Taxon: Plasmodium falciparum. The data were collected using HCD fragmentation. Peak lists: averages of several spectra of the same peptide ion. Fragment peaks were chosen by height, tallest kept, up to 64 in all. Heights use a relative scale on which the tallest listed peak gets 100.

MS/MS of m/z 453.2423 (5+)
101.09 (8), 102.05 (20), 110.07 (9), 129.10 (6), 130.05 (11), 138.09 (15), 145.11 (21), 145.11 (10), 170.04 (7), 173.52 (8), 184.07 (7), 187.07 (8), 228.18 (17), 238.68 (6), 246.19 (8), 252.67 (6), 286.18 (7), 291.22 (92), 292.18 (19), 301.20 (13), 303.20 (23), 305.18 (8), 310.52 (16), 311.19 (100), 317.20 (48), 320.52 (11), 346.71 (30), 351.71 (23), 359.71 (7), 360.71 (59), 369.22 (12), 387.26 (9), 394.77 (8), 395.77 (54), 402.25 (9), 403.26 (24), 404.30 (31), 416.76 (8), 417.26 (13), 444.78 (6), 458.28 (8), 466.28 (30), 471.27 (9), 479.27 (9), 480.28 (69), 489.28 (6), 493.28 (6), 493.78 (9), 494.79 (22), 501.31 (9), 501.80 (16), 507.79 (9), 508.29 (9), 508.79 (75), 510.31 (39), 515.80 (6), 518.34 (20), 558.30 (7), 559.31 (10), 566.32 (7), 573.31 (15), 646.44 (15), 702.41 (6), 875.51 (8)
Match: [iTRAQ4plex]-SK[iTRAQ4plex]ESLS[Phospho]GGENDK[iTRAQ4plex]NLK[iTRAQ4plex]
Confidence: fair, 75%
Other candidates: [iTRAQ4plex]-SK[iTRAQ4plex]ES[Phospho]LSGGENDK[iTRAQ4plex]NLK[iTRAQ4plex] [speculative, 20%]
Peaks accounted for (first sequence): 291.22 (y1); 404.30 (y2); 518.34 (y3); 395.77 (y4 2+); 510.31 (y6 2+); 252.67 (b2 2+); 317.20 (b3 2+); 360.71 (b4 2+); 417.26 (b5 2+); 501.31 (y3-NH3); 444.78 (y5-NH3 2+); 501.80 (y6-NH3 2+); 566.32 (y7-NH3 2+); 702.41 (b4-H2O); 351.71 (b4-H2O 2+); 480.28 (b7-H3PO4 2+); 508.79 (b8-H3PO4 2+); 573.31 (b9-H3PO4 2+); 187.07 (internal GE); 402.25 (internal K[iTRAQ4plex]E); 471.27 (internal K[iTRAQ4plex]ES-H2O); 489.28 (internal K[iTRAQ4plex]ES); 102.05 (Imm-E); 145.11 (whole tag)